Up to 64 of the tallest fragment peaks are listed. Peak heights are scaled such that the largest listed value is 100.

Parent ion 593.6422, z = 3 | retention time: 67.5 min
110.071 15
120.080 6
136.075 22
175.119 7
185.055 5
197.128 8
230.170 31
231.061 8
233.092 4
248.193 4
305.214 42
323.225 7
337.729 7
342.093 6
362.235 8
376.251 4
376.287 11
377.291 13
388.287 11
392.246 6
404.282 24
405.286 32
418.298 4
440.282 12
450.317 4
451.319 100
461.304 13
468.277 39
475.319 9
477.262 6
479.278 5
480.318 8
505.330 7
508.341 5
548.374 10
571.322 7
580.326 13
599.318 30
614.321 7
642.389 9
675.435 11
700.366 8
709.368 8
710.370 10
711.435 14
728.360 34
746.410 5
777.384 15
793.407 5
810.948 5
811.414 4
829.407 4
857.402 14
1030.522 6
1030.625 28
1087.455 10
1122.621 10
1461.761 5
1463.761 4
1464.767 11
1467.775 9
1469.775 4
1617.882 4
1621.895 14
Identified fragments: 451.319 [y1 +K[TMTpro]]; 468.277 [b1 +[TMTpro]-Y]; 599.318 [b2 +M]; 728.360 [b3 +E]; 857.402 [b4 +E]; 1087.455 [b6 +N[Deamidated]D]; 675.435 [y3-NH3]; 440.282 [a1]; 571.322 [a2]; 700.366 [a3]; 829.407 [a4]; 136.075 [Imm-Y]; 305.214 [whole tag]
First choice: [TMTpro]-YMEEN[Deamidated]DQLK[TMTpro] 0.95
PTMs: a TMTpro tag on the N-terminus, deamidation on N5 and a TMTpro tag on K9
Elemental formula: C65[13C]14H125N13[15N]4O26S
Error: -0.3 ppm
Cleavages seen: 6 of 8
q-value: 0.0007
Protein match: B-cell receptor-associated protein 31 (Bcap31, Q61335)
Species: Mus musculus
Residues the ladder does not order: N5-D6, Q7-L8

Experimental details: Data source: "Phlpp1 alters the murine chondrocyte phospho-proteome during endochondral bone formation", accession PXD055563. The material is from Mus musculus. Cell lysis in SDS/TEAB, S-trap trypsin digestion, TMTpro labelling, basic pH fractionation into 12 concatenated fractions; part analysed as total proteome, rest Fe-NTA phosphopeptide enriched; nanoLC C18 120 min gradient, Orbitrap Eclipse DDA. The sample: material: chondrocytes; extract: total protein (unenriched); fraction: 04. Protein digestion was performed with trypsin.